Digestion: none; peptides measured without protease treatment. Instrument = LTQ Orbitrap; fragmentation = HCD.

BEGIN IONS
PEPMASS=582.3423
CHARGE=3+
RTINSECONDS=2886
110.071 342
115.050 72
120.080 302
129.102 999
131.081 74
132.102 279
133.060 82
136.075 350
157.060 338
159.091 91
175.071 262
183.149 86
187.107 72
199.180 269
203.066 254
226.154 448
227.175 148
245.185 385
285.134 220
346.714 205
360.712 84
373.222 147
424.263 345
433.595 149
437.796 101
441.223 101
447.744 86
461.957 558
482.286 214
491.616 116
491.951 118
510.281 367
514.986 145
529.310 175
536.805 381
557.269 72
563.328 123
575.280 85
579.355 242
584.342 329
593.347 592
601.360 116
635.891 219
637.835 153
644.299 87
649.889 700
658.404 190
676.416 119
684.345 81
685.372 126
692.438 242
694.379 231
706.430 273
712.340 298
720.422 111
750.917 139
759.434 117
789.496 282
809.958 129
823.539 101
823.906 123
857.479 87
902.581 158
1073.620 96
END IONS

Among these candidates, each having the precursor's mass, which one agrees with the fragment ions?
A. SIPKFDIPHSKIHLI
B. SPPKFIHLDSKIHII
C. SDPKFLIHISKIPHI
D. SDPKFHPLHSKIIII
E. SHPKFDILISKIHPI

Candidate D: SDPKFHPLHSKIIII. Compare the matched b and y ions: 4 for A, 3 for B, 3 for C, 9 for D and 2 for E.

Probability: 0.99
Annotation: 245.185 [y2]; 510.281 [int. PKFH]; 110.071 [immonium H]; 120.080 [immonium F]; 712.340 [b6]; 132.102 [y1]; 175.071 [a2]; 203.066 [b2]; 694.379 [b12^2]; 637.835 [b11^2]; 227.175 [y2-H2O]; 373.222 [int. PKF]; 514.986 [y13^3]; 750.917 [b13^2]; 685.372 [b12-H2O^2]; 563.328 [int. PLHSK]; 676.416 [int. PLHSKI]; 720.422 [int. PKFHPL]; 823.539 [y7]; 575.280 [b5]; 684.345 [a6]; 557.269 [b5-H2O]